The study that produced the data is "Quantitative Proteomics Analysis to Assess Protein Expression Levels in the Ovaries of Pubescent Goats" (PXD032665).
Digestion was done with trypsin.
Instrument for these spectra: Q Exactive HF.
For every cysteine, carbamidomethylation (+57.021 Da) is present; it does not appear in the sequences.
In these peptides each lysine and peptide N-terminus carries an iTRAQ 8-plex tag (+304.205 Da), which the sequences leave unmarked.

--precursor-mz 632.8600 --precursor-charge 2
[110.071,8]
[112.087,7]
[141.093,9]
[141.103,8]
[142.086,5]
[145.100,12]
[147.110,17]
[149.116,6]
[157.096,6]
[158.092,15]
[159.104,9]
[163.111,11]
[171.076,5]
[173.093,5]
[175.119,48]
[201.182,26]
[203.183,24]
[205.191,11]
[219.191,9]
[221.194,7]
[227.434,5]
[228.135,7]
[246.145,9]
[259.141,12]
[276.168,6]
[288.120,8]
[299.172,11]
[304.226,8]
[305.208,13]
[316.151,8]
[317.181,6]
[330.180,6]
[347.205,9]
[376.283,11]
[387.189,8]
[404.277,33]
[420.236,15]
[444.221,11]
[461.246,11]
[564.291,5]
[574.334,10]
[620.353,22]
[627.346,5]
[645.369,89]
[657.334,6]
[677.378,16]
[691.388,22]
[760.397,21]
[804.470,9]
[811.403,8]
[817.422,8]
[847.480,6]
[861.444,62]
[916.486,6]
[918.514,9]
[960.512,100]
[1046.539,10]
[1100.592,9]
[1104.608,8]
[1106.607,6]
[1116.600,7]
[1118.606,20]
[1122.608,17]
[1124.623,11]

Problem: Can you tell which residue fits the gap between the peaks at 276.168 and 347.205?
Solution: The two peaks differ by 71.037; this matches alanine (A), residue mass 71.037.

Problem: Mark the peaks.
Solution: 175.119 y1 | 276.168 y2 | 347.205 y3 | 461.246 y4 | 574.334 y5 | 645.369 y6 | 760.397 y7 | 861.444 y8 | 404.277 b1 | 620.353 b3 | 691.388 b4 | 804.470 b5 | 918.514 b6 | 158.092 y1-NH3 | 259.141 y2-NH3 | 330.180 y3-NH3 | 444.221 y4-NH3 | 627.346 y6-H2O | 376.283 a1 | 173.093 internal AT | 228.135 internal LN | 288.120 internal TDA | 299.172 internal ALN | 112.087 imm(R-NH3)

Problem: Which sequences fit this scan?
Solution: VTDALNATR, 99%

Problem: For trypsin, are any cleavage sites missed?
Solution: Zero missed sites.

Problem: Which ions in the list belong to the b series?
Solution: b1, b3, b4, b5 and b6.

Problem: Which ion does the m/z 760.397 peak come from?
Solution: You are looking at y7 at m/z 760.397, which corresponds to the last 7 residues (DALNATR), charge 1+.